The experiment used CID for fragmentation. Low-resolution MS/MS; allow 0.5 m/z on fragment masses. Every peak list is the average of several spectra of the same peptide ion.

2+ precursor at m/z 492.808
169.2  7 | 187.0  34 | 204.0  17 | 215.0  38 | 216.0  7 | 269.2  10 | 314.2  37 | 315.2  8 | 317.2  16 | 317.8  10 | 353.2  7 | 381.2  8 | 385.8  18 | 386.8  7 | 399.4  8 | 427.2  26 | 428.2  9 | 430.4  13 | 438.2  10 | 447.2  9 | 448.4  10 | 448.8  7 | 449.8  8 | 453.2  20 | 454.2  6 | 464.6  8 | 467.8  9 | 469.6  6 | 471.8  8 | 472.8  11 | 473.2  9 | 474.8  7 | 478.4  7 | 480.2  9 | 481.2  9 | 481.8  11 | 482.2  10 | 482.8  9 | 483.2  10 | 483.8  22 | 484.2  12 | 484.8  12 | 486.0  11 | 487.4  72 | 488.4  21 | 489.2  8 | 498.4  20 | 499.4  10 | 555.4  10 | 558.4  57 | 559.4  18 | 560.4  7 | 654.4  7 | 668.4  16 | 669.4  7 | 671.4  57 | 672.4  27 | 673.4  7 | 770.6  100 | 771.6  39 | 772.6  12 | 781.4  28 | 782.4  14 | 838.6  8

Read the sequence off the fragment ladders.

The precursor has m/z 492.808 and charge 2+, which gives a neutral mass of 983.601 Da.

For the y series, read from the C-terminus and start from water plus a proton (19.018):
y2 204.0: +185.0 = a gap consistent with A + N, or G + K/Q
y3 317.2: +113.2 = L/I
y4 430.4: +113.2 = L/I
y5 487.4: +57.0 = G
y6 558.4: +71.0 = A
y7 671.4: +113.0 = L/I
y8 770.6: +99.2 = V
Last y ion to MH+: 214.0 = a gap consistent with D + V, or L/I + T

b series | from N-terminus | start H+ (1.007):
b2 215.0: +214.0 = a gap consistent with D + V, or L/I + T
b3 314.2: +99.2 = V
b4 427.2: +113.0 = L/I
b5 498.4: +71.2 = A
b6 555.4: +57.0 = G
b7 668.4: +113.0 = L/I
b8 781.4: +113.0 = L/I
b9 838.6: +57.2 = G
Delta (MH+ - H2O - last b): 128.0 = K/Q

That gives [214.0]VLAGLLG(K/Q); these steps do not settle the rest. L stands for leucine or isoleucine, which have the same mass.

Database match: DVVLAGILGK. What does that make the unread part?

- DV: calculated 214.095, observed 214.0
The peptide's calculated mass is 983.602 Da.

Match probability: 99%
Marked peaks: y2 at 204.0 | y3 at 317.2 | y4 at 430.4 | y5 at 487.4 | y6 at 558.4 | y7 at 671.4 | y8 at 770.6 | y8^2 at 385.8 | b2 at 215.0 | b3 at 314.2 | b4 at 427.2 | b5 at 498.4 | b6 at 555.4 | b7 at 668.4 | b8 at 781.4 | b9 at 838.6 | y7-NH3 at 654.4 | b5-H2O at 480.2 | a2 at 187.0 | a4 at 399.4 | parent-H2O^2 at 483.8 | b4 iso1 at 428.2 | y5 iso1 at 488.4 | y6 iso1 at 559.4 | b7 iso1 at 669.4 | y7 iso1 at 672.4 | y8 iso1 at 771.6 | b8 iso1 at 782.4